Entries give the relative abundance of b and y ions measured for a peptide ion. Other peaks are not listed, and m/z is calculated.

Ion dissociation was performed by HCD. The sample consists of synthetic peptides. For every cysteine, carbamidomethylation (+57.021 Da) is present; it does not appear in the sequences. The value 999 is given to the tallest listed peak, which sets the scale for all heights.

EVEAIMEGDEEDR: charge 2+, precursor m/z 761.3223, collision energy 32
175.119(173) (y1)
229.118(143) (b2)
290.146(80) (y2)
358.161(175) (b3)
419.188(45) (y3)
429.198(189) (b4)
490.685(18) (y8^2+)
542.282(46) (b5)
548.231(172) (y4)
663.258(45) (y5)
720.279(391) (y6)
849.322(355) (y7)
980.363(999) (y8)
1093.447(342) (y9)
1164.484(225) (y10)
1293.526(182) (y11)

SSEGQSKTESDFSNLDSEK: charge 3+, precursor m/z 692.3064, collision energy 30
147.113(420) (y1)
175.071(450) (b2)
363.187(386) (y3)
470.225(96) (y8^2+)
478.214(409) (y4)
568.739(96) (b11^2+)
591.298(362) (y5)
686.299(234) (y12^2+)
705.341(502) (y6)
792.373(999) (y7)
793.863(262) (y14^2+)
886.403(755) (y16^2+)
900.382(135) (b17^2+)
934.411(250) (b9)
939.442(627) (y8)
950.924(497) (y17^2+)
1054.469(204) (y9)
1136.470(260) (b11)
1141.501(271) (y10)
1270.543(124) (y11)
1371.591(212) (y12)

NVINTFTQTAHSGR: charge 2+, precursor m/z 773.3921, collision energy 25
175.119(134) (y1)
214.119(680) (b2)
232.140(111) (y2)
319.172(216) (y3)
327.203(364) (b3)
441.246(161) (b4)
456.231(236) (y4)
527.268(113) (y5)
542.293(152) (b5)
610.294(340) (y11^2+)
628.316(214) (y6)
657.826(50) (b12^2+)
666.836(999) (y12^2+)
716.371(66) (y13^2+)
756.375(284) (y7)
857.422(476) (y8)
1004.491(358) (y9)
1019.516(63) (b9)
1105.538(280) (y10)
1219.581(807) (y11)
1227.612(100) (b11)
1332.666(280) (y12)

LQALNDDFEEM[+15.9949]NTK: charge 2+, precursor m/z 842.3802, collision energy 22
147.113(62) (y1)
242.150(999) (b2)
248.160(62) (y2)
313.187(766) (b3)
362.203(107) (y3)
426.271(328) (b4)
509.239(148) (y4)
540.314(123) (b5)
629.748(42) (y10^2+)
638.281(234) (y5)
655.341(117) (b6)
686.290(30) (y11^2+)
721.809(389) (y12^2+)
767.324(206) (y6)
770.368(77) (b7)
785.838(185) (y13^2+)
914.392(192) (y7)
917.436(46) (b8)
1029.419(244) (y8)
1046.479(53) (b9)
1144.446(281) (y9)
1175.521(29) (b10)
1258.489(647) (y10)
1322.557(26) (b11)
1371.573(309) (y11)
1436.600(8) (b12)
1442.610(619) (y12)
1537.647(25) (b13)

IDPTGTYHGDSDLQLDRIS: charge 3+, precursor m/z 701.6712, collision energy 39
106.050(37) (y1)
110.071(999) (Imm-H)
219.134(36) (y2)
229.118(347) (b2)
375.235(660) (y3)
490.262(280) (y4)
603.346(539) (y5)
678.331(346) (y12^2+)
731.405(326) (y6)
759.863(40) (y13^2+)
838.897(58) (y15^2+)
844.489(391) (y7)
889.421(79) (y16^2+)
937.948(67) (y17^2+)
959.516(73) (y8)
1046.548(271) (y9)
1161.575(129) (y10)
1218.596(599) (y11)
1355.655(205) (y12)
1518.718(46) (y13)
1676.787(14) (y15)

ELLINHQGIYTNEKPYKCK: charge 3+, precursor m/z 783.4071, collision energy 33
147.113(189) (y1)
243.134(681) (b2)
307.143(533) (y2)
356.218(304) (b3)
435.238(176) (y3)
584.295(163) (y9^2+)
598.302(154) (y4)
665.827(149) (y10^2+)
695.354(999) (y5)
750.879(95) (y12^2+)
823.449(228) (y6)
883.438(273) (y14^2+)
905.484(160) (b8)
940.460(285) (y15^2+)
952.492(94) (y7)
997.002(109) (y16^2+)
1018.568(161) (b9)
1053.544(110) (y17^2+)
1066.535(132) (y8)
1167.583(116) (y9)
1181.631(119) (b10)
1330.646(149) (y10)
1500.752(134) (y12)
1525.765(84) (b13)

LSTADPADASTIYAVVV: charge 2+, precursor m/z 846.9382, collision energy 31
118.086(81) (y1)
201.123(225) (b2)
217.155(999) (y2)
302.171(82) (b3)
373.208(117) (b4)
488.235(510) (b5)
656.325(243) (b7)
771.352(183) (b8)
842.389(219) (b9)
929.421(174) (b10)
1030.469(489) (b11)
1143.553(815) (b12)
1306.616(103) (b13)
1377.653(220) (b14)